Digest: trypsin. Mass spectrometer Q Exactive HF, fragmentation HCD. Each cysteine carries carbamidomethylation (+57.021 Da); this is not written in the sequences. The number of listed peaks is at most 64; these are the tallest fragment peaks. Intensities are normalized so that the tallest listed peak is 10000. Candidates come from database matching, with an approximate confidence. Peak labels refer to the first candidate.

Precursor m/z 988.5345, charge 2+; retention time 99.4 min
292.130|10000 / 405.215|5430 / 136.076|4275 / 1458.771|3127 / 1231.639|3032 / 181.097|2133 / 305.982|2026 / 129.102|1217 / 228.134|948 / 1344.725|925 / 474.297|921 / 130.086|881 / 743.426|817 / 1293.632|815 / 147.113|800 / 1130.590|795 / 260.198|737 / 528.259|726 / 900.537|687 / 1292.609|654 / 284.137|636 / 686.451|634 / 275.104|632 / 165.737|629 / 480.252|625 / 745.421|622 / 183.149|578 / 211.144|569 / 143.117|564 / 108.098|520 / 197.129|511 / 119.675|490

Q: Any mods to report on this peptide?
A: None.

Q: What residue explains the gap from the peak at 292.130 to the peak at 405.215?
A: Measured gap 113.085 versus residue mass 113.084: a match to leucine or isoleucine (L/I).

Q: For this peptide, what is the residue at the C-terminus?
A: Lysine, K.

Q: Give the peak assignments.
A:
y1-18: 129.102
y1-17: 130.086
immonium Y: 136.076
y1: 147.113
internal IN: 228.134
y2: 260.198
b2-17: 275.104
b2: 292.130
b3: 405.215
y4: 474.297
y6: 686.451
b6: 745.421
y8: 900.537
y10: 1130.590
y11: 1231.639
y12: 1344.725
y13: 1458.771

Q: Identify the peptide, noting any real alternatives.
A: YQLINLTDDVDVIDVLK
Certainty: 99%

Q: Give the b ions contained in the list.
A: b2, b3 and b6.

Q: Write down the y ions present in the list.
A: y1, y2, y4, y6, y8, y10, y11, y12 and y13.

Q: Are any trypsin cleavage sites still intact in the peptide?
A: None were missed.

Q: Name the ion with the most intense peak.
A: m/z 292.130 is identified as b2, representing the first 2 residues (YQ), charge 1+.